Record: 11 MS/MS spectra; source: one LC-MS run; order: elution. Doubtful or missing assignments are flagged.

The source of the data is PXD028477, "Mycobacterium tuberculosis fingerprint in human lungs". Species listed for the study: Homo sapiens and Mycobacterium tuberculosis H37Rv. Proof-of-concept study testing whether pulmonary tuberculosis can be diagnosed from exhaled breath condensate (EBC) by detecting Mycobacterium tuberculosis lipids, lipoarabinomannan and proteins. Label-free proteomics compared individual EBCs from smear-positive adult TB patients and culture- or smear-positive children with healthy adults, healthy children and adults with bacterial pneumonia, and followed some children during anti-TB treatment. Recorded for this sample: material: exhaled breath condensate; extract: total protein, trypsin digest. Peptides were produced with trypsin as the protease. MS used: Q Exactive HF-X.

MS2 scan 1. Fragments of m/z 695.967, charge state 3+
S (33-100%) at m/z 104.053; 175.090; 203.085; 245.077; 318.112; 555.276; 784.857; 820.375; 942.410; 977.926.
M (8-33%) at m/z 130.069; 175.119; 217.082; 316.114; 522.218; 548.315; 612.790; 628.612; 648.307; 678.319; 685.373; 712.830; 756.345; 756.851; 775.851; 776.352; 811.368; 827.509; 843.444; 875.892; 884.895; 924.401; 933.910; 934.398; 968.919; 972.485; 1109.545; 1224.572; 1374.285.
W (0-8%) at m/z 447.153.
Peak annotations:
mz,ion
175.119,y1 +R
548.315,y4 +STK[+57.0215]
685.373,y5 +H
843.444,y7 +GT
972.485,y8 +E
1109.545,y9 +H
555.276,y9^2+
1224.572,y10 +D
612.790,y10^2+
648.307,y11^2+ +A
712.830,y12^2+ +E
756.345,y13^2+ +S
784.857,y14^2+ +G
820.375,y15^2+ +A
884.895,y16^2+ +E
942.410,y17^2+ +D
628.612,y17^3+
977.926,y18^2+ +A
203.085,b2 +MA
318.112,b3 +D
447.153,b4 +E
775.851,y14-18^2+
811.368,y15-18^2+
875.892,y16-18^2+
968.919,y18-18^2+
175.090,a2
217.082,int(SE)
245.077,int(DE)
316.114,int(ADE)
104.053,imm. M
756.851,y13^2+ isotope
776.352,y14-18^2+ isotope
Match: MADEAGSEADHEGTHSTK[+57.0215]R, probability 0.70

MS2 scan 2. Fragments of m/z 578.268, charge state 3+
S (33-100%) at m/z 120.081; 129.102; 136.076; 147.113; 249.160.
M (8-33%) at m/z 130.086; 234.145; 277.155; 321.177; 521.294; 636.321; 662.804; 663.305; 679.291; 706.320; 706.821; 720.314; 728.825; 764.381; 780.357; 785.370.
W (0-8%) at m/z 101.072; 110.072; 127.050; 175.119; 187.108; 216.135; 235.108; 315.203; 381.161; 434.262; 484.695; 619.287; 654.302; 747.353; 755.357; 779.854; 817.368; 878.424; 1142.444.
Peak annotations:
mz,ion
147.113,y1 +K
234.145,y2 +S
321.177,y3 +S
434.262,y4 +I
521.294,y5 +S
636.321,y6 +D
764.381,y7 +Q
817.368,y14^2+
706.821,b12^2+
129.102,y1-18
130.086,y1-17
216.135,y2-18
747.353,y7-17
785.370,y14-64^2+
101.072,imm. Q
110.072,imm. H
Match: VM[+15.9949]N[-17.0265]HIC[+57.0215]SKQDSISSK, probability 0.70

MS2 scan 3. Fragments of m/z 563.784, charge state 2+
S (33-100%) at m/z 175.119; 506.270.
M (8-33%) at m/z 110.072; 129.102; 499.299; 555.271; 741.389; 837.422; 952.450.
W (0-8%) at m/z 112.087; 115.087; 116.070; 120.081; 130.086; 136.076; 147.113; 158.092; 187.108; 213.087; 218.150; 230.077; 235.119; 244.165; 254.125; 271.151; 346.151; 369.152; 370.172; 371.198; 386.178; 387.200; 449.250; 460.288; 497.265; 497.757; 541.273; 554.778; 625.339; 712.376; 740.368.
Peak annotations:
mz,ion
175.119,y1 +R
387.200,y3 +PD
741.389,y7
371.198,y7^2+
449.250,y8^2+ +R
506.270,y9^2+ +N
230.077,b2 +N[+0.9840]N
386.178,b3 +R
740.368,b7
837.422,b8 +P
952.450,b9 +D
158.092,y1-17
370.172,y3-17
497.265,y9-18^2+
497.757,y9-17^2+
369.152,b3-17
712.376,a7
554.778,prec-18^2+
555.271,prec-17^2+
213.087,int(PD)
271.151,int(NR)
112.087,imm. R-17
Match: N[+0.9840]NRPSGIPDR, probability 0.98
Molecular formula: C45H75N17O17
Taxon: Homo sapiens

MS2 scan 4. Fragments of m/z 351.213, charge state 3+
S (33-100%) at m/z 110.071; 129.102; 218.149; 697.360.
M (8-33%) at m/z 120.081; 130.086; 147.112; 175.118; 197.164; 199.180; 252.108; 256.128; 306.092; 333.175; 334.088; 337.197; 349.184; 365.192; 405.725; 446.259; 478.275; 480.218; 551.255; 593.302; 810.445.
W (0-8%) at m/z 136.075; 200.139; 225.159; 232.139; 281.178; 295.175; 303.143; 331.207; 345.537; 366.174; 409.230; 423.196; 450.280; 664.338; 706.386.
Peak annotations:
mz,ion
147.112,y1 +K
218.149,y2 +A
446.259,y4 +DL
337.197,y6^2+ +QV
810.445,y7 +H
405.725,y7^2+
129.102,y1-18
130.086,y1-17
200.139,y2-18
225.159,b2-17
295.175,b5-17^2+
409.230,b7-17^2+
345.537,prec-17^3+
365.192,int(HQV)
480.218,int(HQVD)
110.071,imm. H
Match: LKHQVDLAK, probability 0.98
Molecular formula: C47H82N14O13
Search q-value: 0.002
Taxon: Homo sapiens
Cleavage: one end was not made by the enzyme

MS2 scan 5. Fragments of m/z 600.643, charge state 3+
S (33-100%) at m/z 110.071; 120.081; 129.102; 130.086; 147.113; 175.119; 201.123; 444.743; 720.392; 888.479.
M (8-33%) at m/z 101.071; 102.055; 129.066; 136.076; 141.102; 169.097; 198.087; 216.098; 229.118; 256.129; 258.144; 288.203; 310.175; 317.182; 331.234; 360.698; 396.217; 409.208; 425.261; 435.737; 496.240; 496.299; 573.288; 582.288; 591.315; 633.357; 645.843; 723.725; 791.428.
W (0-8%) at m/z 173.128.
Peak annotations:
mz,ion
147.113,y1 +K
331.234,y3 +AL
645.843,y12^2+
216.098,b2 +TN
129.102,y1-18
130.086,y1-17
198.087,b2-18
258.144,int(SGL)
102.055,imm. E
110.071,imm. H
120.081,imm. F
Match: TNFFHESGLEAHVALK, probability 0.75

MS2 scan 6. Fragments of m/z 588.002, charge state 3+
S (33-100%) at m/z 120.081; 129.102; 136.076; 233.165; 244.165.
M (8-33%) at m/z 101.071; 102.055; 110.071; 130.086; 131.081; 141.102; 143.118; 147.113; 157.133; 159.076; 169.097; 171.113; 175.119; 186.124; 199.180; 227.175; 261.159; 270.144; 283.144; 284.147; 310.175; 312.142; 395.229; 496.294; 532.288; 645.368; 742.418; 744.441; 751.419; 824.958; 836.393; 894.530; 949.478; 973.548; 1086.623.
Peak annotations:
mz,ion
147.113,y1 +K
395.229,y3 +FT
532.288,y4 +H
645.368,y5 +L
744.441,y6 +V
973.548,y8 +TQ
1086.623,y9 +I
751.419,y12^2+ +ETK[+57.0215]
824.958,y13^2+ +F
261.159,b2 +LF
129.102,y1-18
130.086,y1-17
742.418,y12-18^2+
233.165,a2
101.071,imm. Q
102.055,imm. E
110.071,imm. H
120.081,imm. F
Match: LFETK[+57.0215]ITQVLHFTK, probability 0.65; LFE[+57.0215]TKITQVLHFTK, probability 0.05
The doubt is over which residue is modified.

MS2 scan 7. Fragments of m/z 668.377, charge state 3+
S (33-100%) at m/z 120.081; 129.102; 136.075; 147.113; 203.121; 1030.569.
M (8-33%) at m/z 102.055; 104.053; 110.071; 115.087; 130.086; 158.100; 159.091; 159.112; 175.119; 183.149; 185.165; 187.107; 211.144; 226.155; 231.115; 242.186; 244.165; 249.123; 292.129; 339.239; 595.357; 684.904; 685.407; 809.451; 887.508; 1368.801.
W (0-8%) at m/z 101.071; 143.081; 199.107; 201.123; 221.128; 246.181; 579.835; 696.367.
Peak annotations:
mz,ion
175.119,y1 +R
1030.569,y8
579.835,y9^2+ +K
1368.801,y11 +PL
684.904,y11^2+
231.115,b2 +MV
203.121,a2
292.129,int(SGF)
339.239,int(PLK)
102.055,imm. E
104.053,imm. M
120.081,imm. F
685.407,y11^2+ isotope
Match: MVSGFIPLKPTVK[+57.0215]MLER, probability 0.30

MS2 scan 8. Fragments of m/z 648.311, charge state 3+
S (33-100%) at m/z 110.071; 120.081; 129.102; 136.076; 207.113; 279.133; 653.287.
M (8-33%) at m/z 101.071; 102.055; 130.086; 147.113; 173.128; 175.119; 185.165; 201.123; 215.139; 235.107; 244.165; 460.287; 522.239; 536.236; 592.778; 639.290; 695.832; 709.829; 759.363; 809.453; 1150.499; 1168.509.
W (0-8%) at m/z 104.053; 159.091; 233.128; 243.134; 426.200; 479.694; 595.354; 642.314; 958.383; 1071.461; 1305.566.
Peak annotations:
mz,ion
279.133,y2 +PY
426.200,y3 +F
235.107,b2 +AY
1168.509,b10
1305.566,b11 +H
653.287,b11^2+
709.829,b12^2+ +I
759.363,b13^2+ +V
1150.499,b10-18
207.113,a2
173.128,int(IS-28)
201.123,int(IS)
101.071,imm. Q
104.053,imm. M
110.071,imm. H
120.081,imm. F
136.076,imm. Y
Match: AYISMHSYSQHIVFPY, probability 0.90
Molecular formula: C92H127N21O24S
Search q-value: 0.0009
Taxon: Homo sapiens
Cleavage: one end was not made by the enzyme

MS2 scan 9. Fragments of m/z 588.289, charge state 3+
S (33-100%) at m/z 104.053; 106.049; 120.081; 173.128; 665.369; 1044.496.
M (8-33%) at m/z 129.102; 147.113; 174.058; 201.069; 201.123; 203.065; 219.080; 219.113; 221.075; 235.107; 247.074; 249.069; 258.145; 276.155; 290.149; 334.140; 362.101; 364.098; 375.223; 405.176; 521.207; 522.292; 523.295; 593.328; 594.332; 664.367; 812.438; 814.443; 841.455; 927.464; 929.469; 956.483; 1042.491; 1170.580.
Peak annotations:
mz,ion
841.455,y6
956.483,y7 +D
1170.580,y9 +DV
201.123,b2 +SL
258.145,b3 +G
173.128,a2
104.053,imm. M
120.081,imm. F
Match: SLGMGFDVDYDFLKR, probability 0.75

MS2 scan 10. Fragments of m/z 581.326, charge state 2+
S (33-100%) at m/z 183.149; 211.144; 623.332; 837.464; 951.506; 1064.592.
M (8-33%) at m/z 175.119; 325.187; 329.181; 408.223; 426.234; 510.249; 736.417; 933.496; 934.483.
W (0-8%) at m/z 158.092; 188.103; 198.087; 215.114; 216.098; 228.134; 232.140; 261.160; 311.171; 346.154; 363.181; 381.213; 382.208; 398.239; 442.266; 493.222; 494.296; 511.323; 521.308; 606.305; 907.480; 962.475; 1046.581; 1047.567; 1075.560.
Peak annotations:
mz,ion
175.119,y1 +R
232.140,y2 +G
363.181,y3 +M
510.249,y4 +F
623.332,y5 +I
736.417,y6 +I
837.464,y7 +T
951.506,y8 +N
1064.592,y9 +L
211.144,b2 +PL
325.187,b3 +N
426.234,b4 +T
158.092,y1-17
215.114,y2-17
346.154,y3-17
493.222,y4-17
606.305,y5-17
933.496,y8-18
934.483,y8-17
1046.581,y9-18
1047.567,y9-17
408.223,b4-18
521.308,b5-18
183.149,a2
398.239,a4
188.103,int(NT-28)
198.087,int(NT-18)
216.098,int(NT)
228.134,int(LN)
261.160,int(IF)
311.171,int(LNT-18)
329.181,int(LNT)
442.266,int(LNTI)
Match: PLNTIIFMGR, probability 0.99
Molecular formula: C53H88N14O13S
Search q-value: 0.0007
Taxon: Homo sapiens
Cleavage: one end was not made by the enzyme

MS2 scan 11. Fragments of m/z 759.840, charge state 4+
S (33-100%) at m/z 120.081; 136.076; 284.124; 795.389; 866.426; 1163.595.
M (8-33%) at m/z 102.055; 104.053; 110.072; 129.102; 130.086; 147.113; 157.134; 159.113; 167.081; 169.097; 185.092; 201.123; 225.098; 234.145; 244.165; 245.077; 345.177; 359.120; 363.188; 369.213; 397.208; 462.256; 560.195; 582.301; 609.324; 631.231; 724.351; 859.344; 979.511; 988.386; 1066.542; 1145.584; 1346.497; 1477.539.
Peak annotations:
mz,ion
147.113,y1 +K
234.145,y2 +S
363.188,y3 +E
462.256,y4 +V
609.324,y5 +F
724.351,y6 +D
795.389,y7 +A
866.426,y8 +A
979.511,y9 +L
1066.542,y10 +S
1163.595,y11 +P
582.301,y11^2+
225.098,b2 +SH
560.195,b4 +C[+119.0041]I
631.231,b5 +A
859.344,b7 +EV
988.386,b8 +E
1346.497,b11 +NDE
1477.539,b12 +M
129.102,y1-18
130.086,y1-17
345.177,y3-18
1145.584,y11-18
167.081,int(PS-18)
169.097,int(PA)
185.092,int(PS)
201.123,int(SL)
245.077,int(DE)
284.124,int(PAD)
359.120,int(END)
369.213,int(PSLA)
397.208,int(PADL)
102.055,imm. E
104.053,imm. M
110.072,imm. H
120.081,imm. F
Match: SHC[+119.0041]IAEVENDEMPADLPSLAADFVESK, probability 0.85
Molecular formula: C127H198N32O48S3
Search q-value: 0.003
Taxon: Homo sapiens